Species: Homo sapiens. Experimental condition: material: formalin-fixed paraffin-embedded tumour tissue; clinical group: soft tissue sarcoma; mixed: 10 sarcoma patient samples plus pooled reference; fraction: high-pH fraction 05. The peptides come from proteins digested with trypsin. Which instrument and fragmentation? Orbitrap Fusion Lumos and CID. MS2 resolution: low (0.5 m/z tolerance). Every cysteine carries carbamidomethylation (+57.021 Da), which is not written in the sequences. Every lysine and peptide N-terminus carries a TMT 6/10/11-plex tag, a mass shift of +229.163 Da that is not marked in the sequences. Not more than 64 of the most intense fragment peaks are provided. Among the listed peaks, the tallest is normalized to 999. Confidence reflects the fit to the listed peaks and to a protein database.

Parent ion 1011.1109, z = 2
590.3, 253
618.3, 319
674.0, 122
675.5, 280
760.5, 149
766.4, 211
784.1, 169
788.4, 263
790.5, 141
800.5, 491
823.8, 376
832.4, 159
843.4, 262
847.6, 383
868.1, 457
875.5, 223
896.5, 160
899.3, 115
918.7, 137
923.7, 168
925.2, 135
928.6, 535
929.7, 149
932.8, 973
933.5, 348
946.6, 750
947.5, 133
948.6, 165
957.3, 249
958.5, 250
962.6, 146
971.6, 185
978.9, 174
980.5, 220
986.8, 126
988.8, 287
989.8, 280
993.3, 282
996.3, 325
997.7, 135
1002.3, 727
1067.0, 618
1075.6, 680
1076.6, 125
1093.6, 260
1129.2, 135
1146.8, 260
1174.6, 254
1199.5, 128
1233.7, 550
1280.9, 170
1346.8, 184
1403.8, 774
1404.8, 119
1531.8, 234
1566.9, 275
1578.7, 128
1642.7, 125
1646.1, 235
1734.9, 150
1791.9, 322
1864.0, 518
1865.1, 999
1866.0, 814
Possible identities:
- GPAYGLSAEVKNK: 99%
Chemical formula: C83[13C]12H156N19[15N]3O25
Precursor error: +7.3 ppm
Bond coverage: 10 of 12
From protein: Calponin-1 (CNN1, P51911)
Position in protein: 9-21
Observed mass: 2020.207 Da
Residues whose order the peaks leave open: P2-A3, A8-E9
Matched peaks:
- a4, 590.3
- b4, 618.3
- y8^2+, 674.0
- b5, 675.5
- a6, 760.5
- b11^2+, 766.4
- y10^2+, 784.1
- b6, 788.4
- y3, 847.6
- y12^2+, 868.1
- b7, 875.5
- y4-18, 928.6
- b8 or y4, 946.6
- p-18^2+, 1002.3
- b9, 1075.6
- b9 M+1, 1076.6
- y6, 1146.8
- b10, 1174.6
- y7, 1233.7
- y8, 1346.8
- y9, 1403.8
- y9 M+1, 1404.8
- b11, 1531.8
- y10, 1566.9
- b12, 1646.1
- y12, 1734.9